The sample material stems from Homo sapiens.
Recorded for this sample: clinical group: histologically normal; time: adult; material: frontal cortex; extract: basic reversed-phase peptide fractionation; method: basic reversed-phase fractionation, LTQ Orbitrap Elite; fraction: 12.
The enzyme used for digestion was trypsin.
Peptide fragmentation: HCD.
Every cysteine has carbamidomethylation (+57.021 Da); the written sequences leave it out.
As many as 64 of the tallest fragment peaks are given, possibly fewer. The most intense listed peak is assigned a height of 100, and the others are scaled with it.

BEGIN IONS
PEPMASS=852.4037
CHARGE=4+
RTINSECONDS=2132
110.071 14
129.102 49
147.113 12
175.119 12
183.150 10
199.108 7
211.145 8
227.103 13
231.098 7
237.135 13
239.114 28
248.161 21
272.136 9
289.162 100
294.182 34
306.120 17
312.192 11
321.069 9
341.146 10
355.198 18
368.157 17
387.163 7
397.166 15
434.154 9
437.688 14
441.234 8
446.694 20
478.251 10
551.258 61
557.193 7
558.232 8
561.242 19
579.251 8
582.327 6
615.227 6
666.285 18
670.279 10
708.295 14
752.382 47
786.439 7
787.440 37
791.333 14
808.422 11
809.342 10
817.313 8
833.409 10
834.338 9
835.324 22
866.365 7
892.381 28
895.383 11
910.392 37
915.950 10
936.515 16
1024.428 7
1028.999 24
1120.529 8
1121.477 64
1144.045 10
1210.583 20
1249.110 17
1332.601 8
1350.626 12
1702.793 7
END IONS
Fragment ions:
147.113  y1
248.161  y2
478.251  y4
895.383  y7
1024.428  y8
1121.477  y9
561.242  y9 2+
1702.793  y15
915.950  y16 2+
1028.999  y18 2+
1144.045  y20 2+
1249.110  y22 2+
239.114  b2
368.157  b3
579.251  b5
708.295  b6
809.342  b7
910.392  b8
1120.529  b10
1350.626  b12
129.102  y1-H2O
791.333  b7-H2O
892.381  b8-H2O
446.694  b8-H2O 2+
1332.601  b12-H2O
551.258  a5
294.182  TPL-H2O internal
312.192  TPL internal
341.146  EPN internal
355.198  PEK internal
441.234  PLTE internal
110.071  H immonium
Peptide candidates:
1. HTEPNETTPLTEPEKGPVEAKPECQETETK [confident]
Formula: C143H228N38O56S | Monoisotopic mass: 3405.5882 Da | Error: -0.7 ppm | Measured neutral mass: 3405.586 Da | Order taken from the database: H1-T2, P4-N5, P9-L10, T11-E12, P13-E14, G16-K21, C24-E26, T27-E28